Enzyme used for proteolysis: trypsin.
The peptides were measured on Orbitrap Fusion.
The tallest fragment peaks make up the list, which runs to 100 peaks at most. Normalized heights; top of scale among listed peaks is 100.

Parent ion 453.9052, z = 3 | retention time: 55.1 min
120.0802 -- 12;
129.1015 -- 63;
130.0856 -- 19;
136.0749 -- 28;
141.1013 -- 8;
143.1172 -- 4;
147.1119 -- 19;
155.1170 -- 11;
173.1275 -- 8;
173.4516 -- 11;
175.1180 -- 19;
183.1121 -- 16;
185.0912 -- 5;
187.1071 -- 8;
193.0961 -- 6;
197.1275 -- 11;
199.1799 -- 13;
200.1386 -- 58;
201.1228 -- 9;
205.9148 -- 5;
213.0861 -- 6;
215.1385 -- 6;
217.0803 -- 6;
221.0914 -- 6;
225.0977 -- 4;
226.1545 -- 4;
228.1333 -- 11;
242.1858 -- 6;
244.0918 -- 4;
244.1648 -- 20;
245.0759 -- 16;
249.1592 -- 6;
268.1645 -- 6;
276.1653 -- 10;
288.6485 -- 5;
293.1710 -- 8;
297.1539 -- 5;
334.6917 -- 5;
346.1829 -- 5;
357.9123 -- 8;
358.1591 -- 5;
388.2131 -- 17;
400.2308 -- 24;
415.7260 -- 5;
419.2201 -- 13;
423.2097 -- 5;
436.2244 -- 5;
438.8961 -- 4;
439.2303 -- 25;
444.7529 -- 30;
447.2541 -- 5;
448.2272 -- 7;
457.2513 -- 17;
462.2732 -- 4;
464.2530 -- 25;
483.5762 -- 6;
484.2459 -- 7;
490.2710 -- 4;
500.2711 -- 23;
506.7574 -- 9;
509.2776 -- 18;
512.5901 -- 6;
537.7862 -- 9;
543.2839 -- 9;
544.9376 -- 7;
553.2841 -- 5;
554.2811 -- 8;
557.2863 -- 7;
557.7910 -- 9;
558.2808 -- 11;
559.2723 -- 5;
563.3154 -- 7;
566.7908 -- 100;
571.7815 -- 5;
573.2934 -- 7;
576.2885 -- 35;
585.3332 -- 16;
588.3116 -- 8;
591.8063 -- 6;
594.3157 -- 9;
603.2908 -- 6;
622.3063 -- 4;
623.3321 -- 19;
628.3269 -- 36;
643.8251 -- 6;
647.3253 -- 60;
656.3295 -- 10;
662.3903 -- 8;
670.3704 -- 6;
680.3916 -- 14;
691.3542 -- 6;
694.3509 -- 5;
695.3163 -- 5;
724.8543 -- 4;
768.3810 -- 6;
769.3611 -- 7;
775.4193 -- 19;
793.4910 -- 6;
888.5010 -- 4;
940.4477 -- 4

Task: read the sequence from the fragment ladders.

Precursor m/z 453.9052, charge 3+, neutral mass 1358.694 Da.

y ions in order from the C-terminus, measured from water plus a proton (19.018):
y1 175.1180: +156.1002 = R
y2 276.1653: +101.0473 = T
y3 439.2303: +163.0650 = Y
y4 576.2885: +137.0582 = H
y5 647.3253: +71.0368 = A
y6 775.4193: +128.0940 = K
y7 888.5010: +113.0817 = L/I
Gap between the last y ion and the whole peptide (MH+): 471.20 = a stretch that the mass alone does not identify

Sequence with mass gaps: <471.20>LKAHYTR. L is written for L/I.

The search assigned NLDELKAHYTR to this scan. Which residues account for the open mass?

- NLDE: calculated 471.197, observed 471.20
The peptide's calculated mass is 1358.694 Da.

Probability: 99%
Fragment annotation:
566.7908  y9(2+)
647.3253  y5
200.1386  a2
576.2885  y4
444.7529  y7(2+)
136.0749  Imm-Y
439.2303  y3
500.2711  y8-H2O(2+)
775.4193  y6
175.1180  y1
623.3321  y10(2+)
509.2776  y8(2+)
388.2131  y6(2+)
245.0759  int. DE
558.2808  y4-H2O
228.1333  b2
276.1653  y2
557.7910  y9-H2O(2+)
448.2272  parent-NH3(3+)
242.1858  int. LK
217.0803  int. DE-CO
288.6485  y4(2+)
358.1591  int. LDE
888.5010  y7